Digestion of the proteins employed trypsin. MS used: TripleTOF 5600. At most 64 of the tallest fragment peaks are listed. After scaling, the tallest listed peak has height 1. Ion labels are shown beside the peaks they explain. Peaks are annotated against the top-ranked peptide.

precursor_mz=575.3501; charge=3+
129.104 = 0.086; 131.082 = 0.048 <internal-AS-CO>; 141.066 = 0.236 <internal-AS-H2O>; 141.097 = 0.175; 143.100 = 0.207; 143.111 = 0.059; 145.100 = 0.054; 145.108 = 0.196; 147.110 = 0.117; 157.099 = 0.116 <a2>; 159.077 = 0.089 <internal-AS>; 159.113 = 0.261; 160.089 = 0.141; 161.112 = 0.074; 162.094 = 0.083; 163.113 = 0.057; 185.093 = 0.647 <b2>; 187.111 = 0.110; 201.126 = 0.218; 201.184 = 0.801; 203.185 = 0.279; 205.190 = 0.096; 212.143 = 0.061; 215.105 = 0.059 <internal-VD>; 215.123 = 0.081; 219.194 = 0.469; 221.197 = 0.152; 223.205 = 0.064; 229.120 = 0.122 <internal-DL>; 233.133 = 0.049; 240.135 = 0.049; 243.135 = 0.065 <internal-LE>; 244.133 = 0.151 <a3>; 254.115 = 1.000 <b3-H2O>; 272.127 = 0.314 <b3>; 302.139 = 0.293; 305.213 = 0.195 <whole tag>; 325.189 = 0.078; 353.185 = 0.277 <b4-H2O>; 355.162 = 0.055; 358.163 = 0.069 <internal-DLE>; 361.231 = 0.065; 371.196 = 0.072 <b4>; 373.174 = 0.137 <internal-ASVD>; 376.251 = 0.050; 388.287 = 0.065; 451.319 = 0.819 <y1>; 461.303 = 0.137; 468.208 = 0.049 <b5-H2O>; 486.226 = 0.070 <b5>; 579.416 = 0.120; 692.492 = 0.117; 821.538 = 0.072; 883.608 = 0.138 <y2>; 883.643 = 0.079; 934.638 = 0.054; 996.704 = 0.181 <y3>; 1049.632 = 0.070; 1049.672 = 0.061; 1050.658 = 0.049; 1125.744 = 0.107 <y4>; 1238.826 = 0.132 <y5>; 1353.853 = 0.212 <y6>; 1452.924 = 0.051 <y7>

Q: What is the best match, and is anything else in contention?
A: [Acetyl]-AASVDLELK[iTRAQ8plex]K[iTRAQ8plex] [high, 99%]

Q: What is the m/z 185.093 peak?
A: m/z 185.093 is assigned as b2, that is, the first 2 residues (AA), charge 1+.

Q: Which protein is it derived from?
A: Prefoldin subunit 1 (Pfdn1, Q9CWM4), residues 2 to 11.